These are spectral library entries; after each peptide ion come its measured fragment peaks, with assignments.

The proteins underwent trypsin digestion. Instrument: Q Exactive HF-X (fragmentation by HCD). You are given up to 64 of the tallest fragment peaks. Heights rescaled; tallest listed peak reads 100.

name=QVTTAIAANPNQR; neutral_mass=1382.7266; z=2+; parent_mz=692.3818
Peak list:
101.07[6] = a1;120.08[5];129.10[9];136.06[4];147.11[6]
175.12[13] = y1;182.13[13];183.12[21];200.14[65] = a2;210.13[14] = b2-H2O
211.11[6] = b2-NH3;218.15[5];228.14[33] = b2;256.13[6];260.20[5]
267.15[4];272.13[11];275.18[23];300.92[7];303.18[6] = y2
311.17[10] = b3-H2O;312.16[7] = b3-NH3;322.19[19];329.19[10] = b3;348.07[5]
377.18[13];391.20[6];394.21[7];395.20[26];398.15[14]
412.22[10] = b4-H2O;413.21[6] = b4-NH3;422.25[19];433.14[5];448.22[6]
451.24[9];465.25[9];466.23[27];476.22[5];483.26[18] = b5-H2O
484.25[12] = b5-NH3;493.28[26];497.25[5] = y4-NH3;501.27[12] = b5;514.28[33] = y4
518.23[5];519.26[7];529.19[5];547.26[8];596.35[5] = b6-H2O
597.34[5] = b6-NH3;611.30[4] = y5-NH3;628.33[39] = y5;674.36[8];675.37[10]
676.34[6];683.37[32] = p-H2O^2+;699.36[45] = y6;770.40[100] = y7;770.56[4]
883.49[70] = y8;954.52[31] = y9;1055.57[29] = y10;1156.62[61] = y11
Chance of being right: 99%

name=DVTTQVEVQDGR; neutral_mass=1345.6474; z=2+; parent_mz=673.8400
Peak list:
101.07[3] = Q immonium;110.07[8];129.10[6];130.09[4];147.11[7]
155.08[9];175.12[3] = y1;183.08[12];185.09[4];185.17[18]
187.11[13] = a2;200.11[46];204.14[11];209.11[4];213.16[7]
215.11[10] = b2;226.12[6];232.14[6] = y2;242.15[7];260.20[3]
270.11[6];298.14[4] = b3-H2O;313.19[8];316.15[6] = b3;399.19[6] = b4-H2O
445.28[4];455.19[3];456.73[3] = y8-H2O^2+;457.23[7] = y8-NH3^2+;473.29[4]
475.23[6] = y4;485.22[11];527.25[4] = b5-H2O;535.77[20];558.76[8]
567.27[17];567.77[100];574.29[11];598.31[5];602.26[10]
645.31[8];655.28[6];656.32[5];680.34[5];687.39[5]
703.35[18] = y6;802.42[18] = y7;818.43[6];865.42[6];905.46[22]
930.48[9] = y8;931.41[5];980.45[7];1006.54[3];1016.50[6]
1031.52[8] = y9;1033.53[9];1037.47[10];1038.46[3];1070.53[3]
1132.57[6] = y10;1133.56[4];1134.52[10];1146.61[11]
Chance of being right: 99%

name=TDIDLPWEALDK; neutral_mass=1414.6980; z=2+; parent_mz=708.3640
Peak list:
120.08[4];129.07[4];129.10[4] = y1-H2O;130.09[3] = y1-NH3;136.08[6]
145.10[3];147.11[7] = y1;171.08[9];171.11[3];185.17[18]
189.09[15] = a2;199.18[3];201.13[10] = internal-DI-CO;213.16[12];215.14[3]
217.08[51] = b2;229.12[21] = internal-DI;249.16[3];258.15[2];262.14[6] = y2
265.12[2];278.16[3];284.14[5];285.15[4];300.94[6]
302.18[3] = a3;312.16[4] = b3-H2O;330.17[11] = b3;342.21[3] = internal-IDL;344.15[9] = internal-DID
350.16[5];375.23[5] = y3;398.23[3];413.19[8] = internal-PWE;417.22[2]
427.19[12] = b4-H2O;429.73[7] = y7^2+;445.20[45] = b4;446.27[13] = y4;484.23[12] = internal-PWEA
486.27[4] = y8^2+;513.26[3];530.29[8] = a5;540.27[3];558.29[6] = b5
569.32[3];575.31[9] = y5;597.31[8] = internal-PWEAL;712.34[13] = internal-PWEALD;732.37[9]
759.46[3];760.47[4];761.37[6];825.43[3];840.44[3] = y7-H2O
858.45[100] = y7;872.55[3];873.55[7];902.48[5];971.53[17] = y8
987.64[4];1086.56[28] = y9;1199.64[10] = y10;1248.58[5]
Chance of being right: 99%